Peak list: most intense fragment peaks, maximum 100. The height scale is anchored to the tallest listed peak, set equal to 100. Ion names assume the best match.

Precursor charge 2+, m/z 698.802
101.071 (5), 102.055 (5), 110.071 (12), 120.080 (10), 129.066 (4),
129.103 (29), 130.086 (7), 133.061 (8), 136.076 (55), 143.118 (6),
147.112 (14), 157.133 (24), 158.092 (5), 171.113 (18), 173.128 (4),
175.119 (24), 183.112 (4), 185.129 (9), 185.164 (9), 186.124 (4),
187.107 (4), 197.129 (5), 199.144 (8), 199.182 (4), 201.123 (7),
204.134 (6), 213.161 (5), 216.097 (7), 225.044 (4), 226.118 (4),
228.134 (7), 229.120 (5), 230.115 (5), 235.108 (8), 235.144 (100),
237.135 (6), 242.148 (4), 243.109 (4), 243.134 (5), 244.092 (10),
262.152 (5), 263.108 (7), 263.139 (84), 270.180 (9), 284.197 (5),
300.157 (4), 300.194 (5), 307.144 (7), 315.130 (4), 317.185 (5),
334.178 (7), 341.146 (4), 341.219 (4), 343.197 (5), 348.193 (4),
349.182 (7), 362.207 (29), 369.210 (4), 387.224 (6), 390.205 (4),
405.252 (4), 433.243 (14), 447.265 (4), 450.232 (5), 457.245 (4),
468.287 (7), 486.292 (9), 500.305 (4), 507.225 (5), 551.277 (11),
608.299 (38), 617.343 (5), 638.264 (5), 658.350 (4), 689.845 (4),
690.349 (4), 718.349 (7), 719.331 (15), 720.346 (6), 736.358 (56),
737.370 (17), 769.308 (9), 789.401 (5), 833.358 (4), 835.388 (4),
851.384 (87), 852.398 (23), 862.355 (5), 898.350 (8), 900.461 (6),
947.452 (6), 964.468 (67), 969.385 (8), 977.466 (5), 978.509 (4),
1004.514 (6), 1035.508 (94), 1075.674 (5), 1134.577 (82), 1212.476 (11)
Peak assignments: 147.112 y1, 307.144 y2, 507.225 y4, 638.264 y5, 769.308 y6, 898.350 y7, 969.385 y8, 1212.476 y10, 185.129 b2, 300.157 b3, 129.103 y1-H2O, 130.086 y1-NH3, 157.133 a2, 101.071 imm. Q, 102.055 imm. E
Leading candidate: AIDQAEMMAEC[Carbamidomethyl]K 90%
Mods: carbamidomethylation on C11; Calculated monoisotopic mass: 1395.5833 Da; Intensity explained: 11%; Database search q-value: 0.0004; Source protein: Cell division protein FtsA (ftsA, Q9KPH0); Protein positions: 64-75; Organism: Vibrio cholerae; Precursor neutral mass: 1395.589 Da; Residues whose order the peaks leave open: A1-I2, A9-E10

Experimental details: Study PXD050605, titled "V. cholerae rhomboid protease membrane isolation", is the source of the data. Material from Vibrio cholerae O1 biovar El Tor str. N16961 was analysed. Cells lysed by French Press, membranes pelleted by ultracentrifugation, SDS-PAGE gel cut into 10 bands, in-gel trypsin digestion, nanoLC-MS/MS on Orbitrap Fusion Lumos, data-dependent acquisition. Conditions of this sample: strain: N16961; material: membrane fraction; fraction: gel band 10. The digesting enzyme was trypsin. The instrument used was Orbitrap Fusion Lumos.